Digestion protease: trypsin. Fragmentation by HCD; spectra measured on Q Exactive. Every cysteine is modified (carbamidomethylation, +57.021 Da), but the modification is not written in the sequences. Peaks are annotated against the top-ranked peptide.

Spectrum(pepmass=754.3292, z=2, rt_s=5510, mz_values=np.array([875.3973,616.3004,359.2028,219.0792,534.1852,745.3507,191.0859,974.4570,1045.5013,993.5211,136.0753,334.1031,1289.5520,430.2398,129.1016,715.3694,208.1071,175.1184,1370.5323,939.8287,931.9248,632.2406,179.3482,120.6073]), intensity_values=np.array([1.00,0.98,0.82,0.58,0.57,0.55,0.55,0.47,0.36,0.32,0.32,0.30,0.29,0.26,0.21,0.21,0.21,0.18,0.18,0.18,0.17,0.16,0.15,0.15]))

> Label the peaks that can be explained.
[(875.3973, "y8"), (616.3004, "y6"), (359.2028, "y3"), (219.0792, "b2"), (534.1852, "b5"), (191.0859, "a2"), (974.4570, "y9"), (1045.5013, "y10"), (334.1031, "b3"), (1289.5520, "y12"), (430.2398, "y4"), (715.3694, "y7"), (175.1184, "y1")]

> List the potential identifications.
M[Oxidation]ADEAVCVGEAPSR
Confidence: very strong, 99%
Other possibilities: none

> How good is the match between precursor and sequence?
That is an error of -0.3 ppm, since the calculated m/z is 754.3294.

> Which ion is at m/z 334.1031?
For m/z 334.1031, the assignment is b3: the first 3 residues (MAD), charge 1+.